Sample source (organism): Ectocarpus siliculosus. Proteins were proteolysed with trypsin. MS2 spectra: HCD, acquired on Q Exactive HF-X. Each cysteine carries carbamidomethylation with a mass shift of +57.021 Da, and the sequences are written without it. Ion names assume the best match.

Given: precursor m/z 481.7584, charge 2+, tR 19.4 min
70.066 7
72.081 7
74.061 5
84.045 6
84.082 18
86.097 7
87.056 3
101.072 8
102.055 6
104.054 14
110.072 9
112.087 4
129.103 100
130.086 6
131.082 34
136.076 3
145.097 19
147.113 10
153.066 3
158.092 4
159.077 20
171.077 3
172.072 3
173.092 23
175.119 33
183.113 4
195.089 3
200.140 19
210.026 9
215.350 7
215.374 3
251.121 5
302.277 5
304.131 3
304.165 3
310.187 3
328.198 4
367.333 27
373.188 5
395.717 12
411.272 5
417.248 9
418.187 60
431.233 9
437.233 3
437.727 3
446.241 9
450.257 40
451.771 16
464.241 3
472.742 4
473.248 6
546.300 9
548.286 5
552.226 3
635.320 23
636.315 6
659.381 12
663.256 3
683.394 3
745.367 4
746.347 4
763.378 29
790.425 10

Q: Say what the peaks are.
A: 175.119 y1; 763.378 y6; 635.320 y5; 200.140 b2; 84.082 imm(K-17); 104.054 imm(M); 446.241 y7^2+; 417.248 y3; 101.072 imm(Q); 86.097 imm(L/I); 84.045 imm(E-18); 473.248 prec-17^2+; 102.055 imm(E); 373.188 y6-18^2+; 548.286 y4; 183.113 b2-17; 328.198 b3; 112.087 imm(R-17); 746.347 y6-17; 158.092 y1-17; 745.367 y6-18; 437.727 y7-17^2+; 304.165 y2; 437.233 y7-18^2+; 310.187 b3-18

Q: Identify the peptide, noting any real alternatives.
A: AKQSMIER
ID confidence: secure

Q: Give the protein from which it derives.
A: Small ribosomal subunit protein uS14c (rps14, D1J7A5), residues 2 to 9.

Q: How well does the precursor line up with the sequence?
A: The calculated m/z comes out at 481.7580, for an error of +0.8 ppm.